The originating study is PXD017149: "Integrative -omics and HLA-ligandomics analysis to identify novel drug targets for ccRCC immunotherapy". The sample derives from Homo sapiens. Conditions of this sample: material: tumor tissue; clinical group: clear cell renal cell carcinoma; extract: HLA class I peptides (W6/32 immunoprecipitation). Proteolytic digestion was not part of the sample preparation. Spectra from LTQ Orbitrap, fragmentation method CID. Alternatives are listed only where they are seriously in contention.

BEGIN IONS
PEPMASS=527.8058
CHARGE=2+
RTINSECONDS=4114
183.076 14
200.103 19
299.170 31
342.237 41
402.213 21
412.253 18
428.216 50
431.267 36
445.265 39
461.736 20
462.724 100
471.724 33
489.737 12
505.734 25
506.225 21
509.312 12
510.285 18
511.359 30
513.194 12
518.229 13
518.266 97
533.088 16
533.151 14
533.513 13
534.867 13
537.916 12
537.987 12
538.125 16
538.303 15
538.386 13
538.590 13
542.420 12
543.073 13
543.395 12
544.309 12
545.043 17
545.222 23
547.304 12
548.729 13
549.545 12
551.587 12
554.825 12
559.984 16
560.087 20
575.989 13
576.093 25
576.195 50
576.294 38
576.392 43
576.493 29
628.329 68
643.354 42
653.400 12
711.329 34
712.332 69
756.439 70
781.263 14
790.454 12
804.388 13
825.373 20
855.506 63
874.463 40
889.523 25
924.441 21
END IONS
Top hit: AQVLLQHVF
Posterior probability: 0.99
Alternatives: -
Formula: C50H79N13O12
Calculated mass: 1053.5971 Da
Matched intensity: 22%
Cleavages seen: 6 of 8
Stretches of unproven order: A1-Q2, L5-Q6
Fragment matches: 756.439: y6, 855.506: y7, 643.354: y5, 445.265: b8(2+), 299.170: b3, 889.523: b8, 402.213: y3, 200.103: b2, 412.253: b4, 183.076: b2-17, 653.400: b6, 790.454: b7